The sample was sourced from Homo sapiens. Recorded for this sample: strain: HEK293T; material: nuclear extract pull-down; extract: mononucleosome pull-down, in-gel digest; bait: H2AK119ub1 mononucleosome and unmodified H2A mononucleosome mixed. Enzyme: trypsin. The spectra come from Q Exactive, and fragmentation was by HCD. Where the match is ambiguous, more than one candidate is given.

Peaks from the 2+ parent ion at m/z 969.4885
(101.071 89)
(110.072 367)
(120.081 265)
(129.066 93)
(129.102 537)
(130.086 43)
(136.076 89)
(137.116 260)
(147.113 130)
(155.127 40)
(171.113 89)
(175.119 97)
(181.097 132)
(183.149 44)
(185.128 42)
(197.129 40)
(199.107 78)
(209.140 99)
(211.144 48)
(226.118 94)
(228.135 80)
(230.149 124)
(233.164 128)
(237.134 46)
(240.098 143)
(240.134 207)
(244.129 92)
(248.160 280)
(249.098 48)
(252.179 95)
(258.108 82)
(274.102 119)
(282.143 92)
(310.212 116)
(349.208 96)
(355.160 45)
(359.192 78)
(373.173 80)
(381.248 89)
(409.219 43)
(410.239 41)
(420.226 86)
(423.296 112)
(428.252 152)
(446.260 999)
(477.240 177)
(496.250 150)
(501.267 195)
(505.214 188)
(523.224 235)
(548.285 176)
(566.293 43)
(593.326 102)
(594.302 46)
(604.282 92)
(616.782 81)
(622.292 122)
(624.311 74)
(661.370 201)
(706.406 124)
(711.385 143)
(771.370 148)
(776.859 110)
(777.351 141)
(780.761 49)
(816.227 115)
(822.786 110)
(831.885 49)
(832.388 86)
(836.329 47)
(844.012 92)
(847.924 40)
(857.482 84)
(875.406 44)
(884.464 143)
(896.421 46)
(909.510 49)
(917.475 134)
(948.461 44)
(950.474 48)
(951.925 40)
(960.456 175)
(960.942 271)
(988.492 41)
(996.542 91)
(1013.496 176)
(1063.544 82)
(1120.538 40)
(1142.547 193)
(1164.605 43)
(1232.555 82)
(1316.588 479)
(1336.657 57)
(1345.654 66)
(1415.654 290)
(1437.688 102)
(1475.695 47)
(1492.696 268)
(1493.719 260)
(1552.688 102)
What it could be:
1) KDEKTD(cam)TLEDLFPTTK (prob. 0.90)
PTMs: carbamidomethylation on D6 | Molecular formula: C84H136N20O32 | Calculated mass: 1936.9630 Da | Error: -0.3 ppm | Matched intensity: 34% | Backbone bonds with an ion: 13 of 15 | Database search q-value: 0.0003 | Species: Homo sapiens | Measured neutral mass: 1936.962 Da
Peak labels: 147.113 [y1], 248.160 [y2], 349.208 [y3], 446.260 [y4], 593.326 [y5], 706.406 [y6], 950.474 [y8], 1164.605 [y10], 1336.657 [y11], 1437.688 [y12], 847.924 [y14^2+], 244.129 [b2], 373.173 [b3], 501.267 [b4], 875.406 [b7], 988.492 [b8], 1232.555 [b10], 616.782 [b10^2+], 1345.654 [b11], 1492.696 [b12], 896.421 [b15^2+], 129.102 [y1-H2O], 130.086 [y1-NH3], 230.149 [y2-H2O], 428.252 [y4-H2O], 226.118 [b2-H2O], 355.160 [b3-H2O], 1475.695 [b12-NH3], 359.192 [int(EKT)], 120.081 [immonium F]